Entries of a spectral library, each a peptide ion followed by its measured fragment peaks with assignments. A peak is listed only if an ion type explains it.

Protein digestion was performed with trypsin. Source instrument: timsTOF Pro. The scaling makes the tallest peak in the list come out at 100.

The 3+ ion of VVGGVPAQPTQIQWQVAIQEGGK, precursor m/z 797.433
285.189   6 (a4); 297.156   27 (int(PAQ)); 313.185   28 (b4); 315.144   4 (int(QW)); 384.258   17 (a5); 396.224   4 (int(VPAQ)); 412.254   50 (b5); 440.250   6 (int(PTQI));
465.256   8 (y9²⁺); 500.247   7 (y5-H2O); 518.254   16 (y5); 558.294   9 (y10²⁺); 568.308   7 (int(PTQIQ)); 580.341   7 (b7); 623.311   8 (int(PAQPTQ)); 631.339   34 (y6);
702.377   100 (y7); 708.401   65 (b8); 754.390   14 (int(PTQIQW)); 801.443   69 (y8); 805.463   6 (b9); 905.973   5 (y16²⁺); 912.473   9 (y9-NH3); 929.502   47 (y9);
1034.553   17 (b11); 1096.569   12 (y21²⁺); 1115.582   50 (y10); 1147.649   14 (b12); 1225.631   21 (y11-H2O); 1243.646   9 (y11); 1275.690   4 (b13); 1664.854   24 (y15-H2O);
1682.881   51 (y15); 1962.011   22 (y18-NH3); 1979.024   72 (y18); 2192.144   14 (y21)
Certainty: 99%